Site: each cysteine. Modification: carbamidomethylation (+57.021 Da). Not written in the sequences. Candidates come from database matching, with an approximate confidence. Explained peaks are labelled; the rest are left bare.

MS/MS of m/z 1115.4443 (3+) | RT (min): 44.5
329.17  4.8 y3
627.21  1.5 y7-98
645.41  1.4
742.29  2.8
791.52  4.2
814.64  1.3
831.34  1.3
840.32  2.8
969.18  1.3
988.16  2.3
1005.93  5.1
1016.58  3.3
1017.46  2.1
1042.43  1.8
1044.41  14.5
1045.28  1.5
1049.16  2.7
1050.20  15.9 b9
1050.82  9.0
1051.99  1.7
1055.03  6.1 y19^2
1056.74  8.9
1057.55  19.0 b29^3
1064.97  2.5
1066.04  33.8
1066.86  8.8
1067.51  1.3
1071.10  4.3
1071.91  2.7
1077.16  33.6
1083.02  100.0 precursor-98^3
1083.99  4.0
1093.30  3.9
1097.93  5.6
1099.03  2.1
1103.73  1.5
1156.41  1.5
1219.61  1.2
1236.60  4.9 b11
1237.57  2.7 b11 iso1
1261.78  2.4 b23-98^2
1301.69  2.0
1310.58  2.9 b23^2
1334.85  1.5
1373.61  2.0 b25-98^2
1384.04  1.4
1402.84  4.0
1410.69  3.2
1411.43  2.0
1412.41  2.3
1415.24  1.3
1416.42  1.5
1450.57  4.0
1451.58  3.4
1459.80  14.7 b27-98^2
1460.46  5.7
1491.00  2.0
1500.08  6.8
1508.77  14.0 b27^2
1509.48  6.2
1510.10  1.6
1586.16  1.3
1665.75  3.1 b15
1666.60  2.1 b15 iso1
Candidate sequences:
1. LSLQHTQQNADGQEDGESERNS[+79.9663]DGS[+79.9663]GDPGR (confidence 45%)
2. LSLQHTQQNADGQEDGES[+79.9663]ERNSDGS[+79.9663]GDPGR (confidence 25%)
3. LSLQHTQQNADGQEDGES[+79.9663]ERNS[+79.9663]DGSGDPGR (confidence 20%)
Species: Mus musculus | Precursor neutral mass: 3343.311 Da

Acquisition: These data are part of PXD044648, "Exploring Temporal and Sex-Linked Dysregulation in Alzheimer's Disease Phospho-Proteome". The sample was sourced from Mus musculus. Protease for the digest: trypsin. Fragmentation was carried out by CID, with LTQ Orbitrap Elite as the instrument. Fragment masses are of low resolution, good to about 0.5 m/z.